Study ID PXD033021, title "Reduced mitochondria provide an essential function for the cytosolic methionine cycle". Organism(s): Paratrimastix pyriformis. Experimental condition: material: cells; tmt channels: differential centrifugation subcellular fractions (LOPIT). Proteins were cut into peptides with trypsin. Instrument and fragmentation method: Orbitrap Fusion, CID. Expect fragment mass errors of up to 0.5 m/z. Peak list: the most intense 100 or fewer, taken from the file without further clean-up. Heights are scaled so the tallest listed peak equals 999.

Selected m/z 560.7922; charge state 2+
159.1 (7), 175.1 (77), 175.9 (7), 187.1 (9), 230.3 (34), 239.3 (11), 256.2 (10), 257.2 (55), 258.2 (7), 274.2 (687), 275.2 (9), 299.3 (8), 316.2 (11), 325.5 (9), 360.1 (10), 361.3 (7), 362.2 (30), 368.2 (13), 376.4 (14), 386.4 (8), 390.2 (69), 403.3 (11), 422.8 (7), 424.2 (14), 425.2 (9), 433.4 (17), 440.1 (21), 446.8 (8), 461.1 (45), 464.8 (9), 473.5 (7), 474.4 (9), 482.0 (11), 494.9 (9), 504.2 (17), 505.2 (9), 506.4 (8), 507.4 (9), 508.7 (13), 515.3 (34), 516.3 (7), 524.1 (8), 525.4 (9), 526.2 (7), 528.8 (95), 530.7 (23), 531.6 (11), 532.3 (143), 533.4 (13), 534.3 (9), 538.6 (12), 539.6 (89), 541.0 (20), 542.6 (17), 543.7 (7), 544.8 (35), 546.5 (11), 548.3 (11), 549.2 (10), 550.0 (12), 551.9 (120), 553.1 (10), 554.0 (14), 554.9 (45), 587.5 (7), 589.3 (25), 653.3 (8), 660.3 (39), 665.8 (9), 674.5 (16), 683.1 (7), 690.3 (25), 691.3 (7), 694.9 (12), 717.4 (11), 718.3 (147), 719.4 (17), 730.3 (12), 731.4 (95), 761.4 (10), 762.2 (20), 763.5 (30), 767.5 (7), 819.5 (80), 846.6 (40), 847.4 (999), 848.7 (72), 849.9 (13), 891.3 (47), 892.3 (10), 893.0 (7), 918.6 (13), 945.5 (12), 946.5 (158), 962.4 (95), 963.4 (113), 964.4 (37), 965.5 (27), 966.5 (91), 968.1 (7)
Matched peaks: y1 = 175.1, y2 = 274.2, y4 = 589.3, y5 = 660.3, y6 = 731.4, b1 = 390.2, b2 = 461.1, b3 = 532.3, b4 = 718.3, b5 = 847.4, b6 = 946.5, y2-NH3 = 257.2, b3-NH3 = 515.3, a1 = 362.2, a4 = 690.3, prec-H2O^2 = 551.9, b3-NH3 M+1 = 516.3, b3 M+1 = 533.4, b4 M+1 = 719.4
Peptide candidates:
1. [TMT6plex]-C[Carbamidomethyl]AAWEVR (confident, 99%)
Modifications: a TMT 6/10/11-plex tag on the N-terminus and carbamidomethylation on C1; Precursor mass error: +0.0 ppm; Intensity explained: 63%; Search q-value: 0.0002; Stretches of unproven order: none